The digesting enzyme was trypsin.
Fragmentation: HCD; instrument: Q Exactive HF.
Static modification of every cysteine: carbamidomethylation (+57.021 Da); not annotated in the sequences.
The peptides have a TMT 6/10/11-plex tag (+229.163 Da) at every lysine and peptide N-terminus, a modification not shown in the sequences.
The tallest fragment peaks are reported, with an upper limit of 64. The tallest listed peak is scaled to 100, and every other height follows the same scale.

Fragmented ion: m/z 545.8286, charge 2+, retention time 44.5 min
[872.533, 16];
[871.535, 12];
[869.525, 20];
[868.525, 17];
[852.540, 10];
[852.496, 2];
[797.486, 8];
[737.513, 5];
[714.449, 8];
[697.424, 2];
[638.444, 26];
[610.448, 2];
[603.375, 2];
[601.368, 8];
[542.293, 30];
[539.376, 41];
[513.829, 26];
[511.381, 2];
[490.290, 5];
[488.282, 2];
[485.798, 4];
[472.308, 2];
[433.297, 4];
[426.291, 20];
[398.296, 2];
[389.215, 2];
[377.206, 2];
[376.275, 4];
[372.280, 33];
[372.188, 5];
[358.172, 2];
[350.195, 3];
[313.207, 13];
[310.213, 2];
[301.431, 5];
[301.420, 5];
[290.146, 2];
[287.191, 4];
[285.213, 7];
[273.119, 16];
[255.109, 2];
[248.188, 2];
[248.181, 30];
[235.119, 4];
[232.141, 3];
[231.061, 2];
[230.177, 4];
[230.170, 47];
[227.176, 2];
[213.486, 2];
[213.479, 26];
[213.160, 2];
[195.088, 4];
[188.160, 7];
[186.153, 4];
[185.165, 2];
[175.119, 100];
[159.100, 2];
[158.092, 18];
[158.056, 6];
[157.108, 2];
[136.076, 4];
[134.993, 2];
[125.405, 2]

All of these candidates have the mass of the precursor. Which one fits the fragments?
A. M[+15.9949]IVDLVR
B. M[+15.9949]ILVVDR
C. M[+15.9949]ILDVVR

The answer is B, M[+15.9949]ILVVDR.

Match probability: 0.99
What each peak is: 175.119 y1 | 290.146 y2 | 389.215 y3 | 488.282 y4 | 601.368 y5 | 714.449 y6 | 377.206 b1 | 490.290 b2 | 603.375 b3 | 157.108 y1-H2O | 158.092 y1-NH3 | 273.119 y2-NH3 | 372.188 y3-NH3 | 697.424 y6-NH3 | 426.291 b2-CH4SO | 539.376 b3-CH4SO | 638.444 b4-CH4SO | 737.513 b5-CH4SO | 852.540 b6-CH4SO | 513.829 precursor-CH4SO^2+ | 230.170 whole tag